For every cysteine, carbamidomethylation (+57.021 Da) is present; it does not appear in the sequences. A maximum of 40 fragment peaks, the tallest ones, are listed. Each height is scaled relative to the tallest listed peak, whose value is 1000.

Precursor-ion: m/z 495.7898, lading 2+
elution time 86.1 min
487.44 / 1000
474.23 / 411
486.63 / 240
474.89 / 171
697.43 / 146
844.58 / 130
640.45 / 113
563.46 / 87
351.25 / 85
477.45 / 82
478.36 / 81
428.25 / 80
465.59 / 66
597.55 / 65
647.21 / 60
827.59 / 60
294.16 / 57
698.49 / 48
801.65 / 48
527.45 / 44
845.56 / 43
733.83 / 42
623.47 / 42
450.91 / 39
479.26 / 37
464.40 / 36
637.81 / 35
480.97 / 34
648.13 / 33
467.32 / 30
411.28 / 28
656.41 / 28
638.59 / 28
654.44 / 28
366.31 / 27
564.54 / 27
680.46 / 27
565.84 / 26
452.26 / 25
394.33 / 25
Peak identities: 294.16 [y2+ +FK]; 351.25 [y3+ +G]; 464.40 [y4+ +I]; 563.46 [y5+ +V]; 428.25 [b3+ +[Carbamyl]-RLD]; 527.45 [b4+ +V]; 640.45 [b5+ +I]; 697.43 [b6+ +G]; 844.58 [b7+ +F]; 411.28 [b3-NH3+]; 623.47 [b5-NH3+]; 680.46 [b6-NH3+]; 827.59 [b7-NH3+]; 486.63 [prec-H2O++]; 564.54 [y5+ M+1]; 698.49 [b6+ M+1]; 845.56 [b7+ M+1]
Call: [Carbamyl]-RLDVIGFK, 85% / other, 15%
Mods: carbamylation on the N-terminus
Chemical formula: C45H75N13O12
Calculated monoisotopic mass: 989.5658 Da
Precursor error: -0.8 ppm
Matched intensity: 35%
Bond coverage: 5 of 7
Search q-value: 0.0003
From protein: Chromosome partition protein Smc (smc, P51834)
Observed mass: 989.565 Da
Order not shown by the fragments: R1-D3

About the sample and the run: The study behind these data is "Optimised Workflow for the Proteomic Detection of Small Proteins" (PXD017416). This sample is of Bacillus subtilis subsp. subtilis str. 168 origin. Conditions of this sample: strain: 168 trp+; material: cells; extract: Lys-C digest; method: LTQ Orbitrap Elite, CID. Fragmentation: CID. Fragments were measured at unit resolution, so match them within 0.5 m/z.